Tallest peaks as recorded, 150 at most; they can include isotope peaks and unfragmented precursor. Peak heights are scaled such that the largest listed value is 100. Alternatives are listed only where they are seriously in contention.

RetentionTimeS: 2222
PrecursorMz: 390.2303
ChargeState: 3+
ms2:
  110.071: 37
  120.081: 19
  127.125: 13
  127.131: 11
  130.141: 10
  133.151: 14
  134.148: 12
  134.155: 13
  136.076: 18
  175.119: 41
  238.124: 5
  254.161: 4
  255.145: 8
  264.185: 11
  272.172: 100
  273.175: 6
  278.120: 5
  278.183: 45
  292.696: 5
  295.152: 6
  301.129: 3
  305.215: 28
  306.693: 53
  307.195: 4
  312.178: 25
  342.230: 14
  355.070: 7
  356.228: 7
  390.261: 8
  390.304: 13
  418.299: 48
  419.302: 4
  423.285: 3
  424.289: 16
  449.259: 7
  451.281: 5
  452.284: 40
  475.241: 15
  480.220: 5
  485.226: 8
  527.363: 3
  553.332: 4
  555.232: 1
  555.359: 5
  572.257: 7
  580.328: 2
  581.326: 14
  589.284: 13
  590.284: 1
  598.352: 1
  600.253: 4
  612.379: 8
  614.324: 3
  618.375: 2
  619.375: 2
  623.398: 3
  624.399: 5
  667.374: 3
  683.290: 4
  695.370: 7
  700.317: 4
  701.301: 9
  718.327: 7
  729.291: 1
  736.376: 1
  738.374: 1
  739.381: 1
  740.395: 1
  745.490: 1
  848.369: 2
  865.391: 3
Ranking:
* (tmtpro)-LHGVADPR (prob. 0.98)
Modifications: a TMTpro tag on the N-terminus; Molecular formula: C45[13C]7H86N14[15N]2O14; Mass error: +0.5 ppm; Backbone bonds with an ion: 6 of 7; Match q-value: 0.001; Source protein: Glutathione hydrolase proenzyme (ggt, Q6MHR2); Residues: 562-569; Species: Bdellovibrio bacteriovorus; Measured neutral mass: 1167.669 Da; Stretches of unproven order: A5-D6
Ions assigned: y(1) (175.119), y(2) (272.172), y(6) (614.324), b(1) (418.299), b(2) (555.359), b(2)++ (278.183), b(3) (612.379), b(3)++ (306.693), b(4)++ (356.228), b(6)++ (449.259), y(2)-H2O (254.161), y(2)-NH3 (255.145), a(2) (527.363), imm. H (110.071), cleaved tag (305.215), reporter ion (127.125), reporter ion (127.131), reporter ion (130.141), reporter ion (133.151), reporter ion (134.148), reporter ion (134.155), y(2) 13C (273.175), b(3)++ 13C (307.195), b(1) 13C (419.302)

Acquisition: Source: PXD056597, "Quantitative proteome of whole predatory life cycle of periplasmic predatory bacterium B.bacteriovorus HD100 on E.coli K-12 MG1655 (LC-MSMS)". The specimen is from Bdellovibrio bacteriovorus HD100. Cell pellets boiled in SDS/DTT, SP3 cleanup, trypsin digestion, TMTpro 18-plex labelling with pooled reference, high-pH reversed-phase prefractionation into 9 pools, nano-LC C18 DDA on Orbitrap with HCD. Recorded for this sample: strain: HD100 and K-12 MG1655; material: cell pellet; genotype: wild type; medium: Ca/HEPES buffer. Digestion: trypsin. For these measurements the instrument was Orbitrap Fusion Lumos.